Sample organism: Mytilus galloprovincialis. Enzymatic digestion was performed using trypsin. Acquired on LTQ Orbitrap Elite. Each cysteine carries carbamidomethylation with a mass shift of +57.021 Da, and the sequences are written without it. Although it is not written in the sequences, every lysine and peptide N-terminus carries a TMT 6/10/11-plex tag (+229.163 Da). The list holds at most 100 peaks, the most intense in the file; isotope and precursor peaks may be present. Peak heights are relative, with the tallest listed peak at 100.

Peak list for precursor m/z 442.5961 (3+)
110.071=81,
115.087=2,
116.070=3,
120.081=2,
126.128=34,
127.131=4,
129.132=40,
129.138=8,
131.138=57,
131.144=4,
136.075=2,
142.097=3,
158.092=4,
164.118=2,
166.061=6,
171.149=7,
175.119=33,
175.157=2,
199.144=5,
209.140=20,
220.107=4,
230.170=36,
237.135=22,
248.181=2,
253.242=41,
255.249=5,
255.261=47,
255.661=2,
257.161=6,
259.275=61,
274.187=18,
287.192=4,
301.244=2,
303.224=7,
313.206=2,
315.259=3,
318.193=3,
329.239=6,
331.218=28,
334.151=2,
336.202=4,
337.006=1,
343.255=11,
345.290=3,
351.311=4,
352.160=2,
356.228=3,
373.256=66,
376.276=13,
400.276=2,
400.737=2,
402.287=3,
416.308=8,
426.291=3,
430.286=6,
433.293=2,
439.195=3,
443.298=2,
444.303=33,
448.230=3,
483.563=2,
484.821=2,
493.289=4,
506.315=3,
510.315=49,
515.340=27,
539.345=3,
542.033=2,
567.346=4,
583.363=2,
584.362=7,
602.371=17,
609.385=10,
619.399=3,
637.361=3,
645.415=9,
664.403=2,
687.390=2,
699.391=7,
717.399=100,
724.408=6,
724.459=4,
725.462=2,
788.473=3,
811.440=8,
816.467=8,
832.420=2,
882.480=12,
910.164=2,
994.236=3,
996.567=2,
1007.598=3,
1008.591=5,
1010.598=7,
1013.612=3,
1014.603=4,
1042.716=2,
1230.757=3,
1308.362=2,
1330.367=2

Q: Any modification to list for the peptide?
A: None.

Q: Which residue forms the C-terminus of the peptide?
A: Arginine [R].

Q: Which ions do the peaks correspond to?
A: 175.119 is y1, 274.187 is y2, 373.256 is y3, 510.315 is y4, 255.661 is y4^2, 609.385 is y5, 724.408 is y6, 811.440 is y7, 882.480 is y8, 331.218 is b1, 444.303 is b2, 515.340 is b3, 602.371 is b4, 717.399 is b5, 816.467 is b6, 158.092 is y1-17, 257.161 is y2-17, 356.228 is y3-17, 493.289 is y4-17, 426.291 is b2-18, 584.362 is b4-18, 699.391 is b5-18, 303.224 is a1, 416.308 is a2, 788.473 is a6, 171.149 is int. VV-28, 199.144 is int. VV, 209.140 is int. VH-28, 237.135 is int. VH, 336.202 is int. VHV, 352.160 is int. DVH, 439.195 is int. SDVH, 110.071 is imm(H), 230.170 is whole tag, 126.128 is tag reporter, 127.131 is tag reporter, 129.132 is tag reporter, 129.138 is tag reporter, 131.138 is tag reporter, 131.144 is tag reporter

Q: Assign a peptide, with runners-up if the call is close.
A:
* TLASDVHVVR | very high

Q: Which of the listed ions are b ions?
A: b1, b2, b3, b4, b5 and b6.

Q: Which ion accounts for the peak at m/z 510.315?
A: m/z 510.315 = y4; the last 4 residues (HVVR), charge 1+.

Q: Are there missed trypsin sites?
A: The peptide contains none.

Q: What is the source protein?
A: Vacuolar protein sorting-associated protein 29 (MGAL_10B059472, A0A8B6H0D6), residues 51 to 60.